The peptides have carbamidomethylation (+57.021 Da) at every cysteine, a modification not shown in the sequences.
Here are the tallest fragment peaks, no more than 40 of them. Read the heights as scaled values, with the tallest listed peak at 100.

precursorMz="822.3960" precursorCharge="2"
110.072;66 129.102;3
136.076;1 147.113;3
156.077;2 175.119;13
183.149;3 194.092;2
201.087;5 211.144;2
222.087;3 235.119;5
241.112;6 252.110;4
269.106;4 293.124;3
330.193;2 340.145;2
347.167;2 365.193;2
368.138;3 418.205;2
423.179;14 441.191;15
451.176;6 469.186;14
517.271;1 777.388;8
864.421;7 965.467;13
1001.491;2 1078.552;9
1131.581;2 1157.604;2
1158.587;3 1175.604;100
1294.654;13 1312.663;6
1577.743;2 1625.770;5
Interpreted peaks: y11 (1175.60) | imm. H (110.07) | a4 (441.19) | b4 (469.19) | y9 (965.47) | y12-H2O (1294.65) | y1 (175.12) | y10 (1078.55) | y7 (777.39) | y8 (864.42) | b4-H2O (451.18) | y12 (1312.66) | internal MH-CO (241.11) | b2 (201.09) | internal HP (235.12) | internal MH (269.11) | internal PL-CO (183.15) | y11-NH3 (1158.59) | internal PL (211.14) | y4 (418.21) | y11-H2O (1157.60) | y3 (347.17) | internal AMH (340.15) | imm. Y (136.08) | y5 (517.27)
Top hit: EAMHPLTSPYVAGDR
Match confidence: very strong
Modified residues: none; Formula: C71H110N20O23S; Mass error: +0.1 ppm; Explained intensity: 86%; Cleavages seen: 11 of 14; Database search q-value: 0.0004; Observed mass: 1642.777 Da; Order not shown by the fragments: E1-A2, P9-Y10, G13-D14

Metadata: The study's record names Spodoptera frugiperda and Trichoplusia ni. Protease: trypsin. Processing: isotope clusters collapsed and converted to charge 1; other peaks left as measured.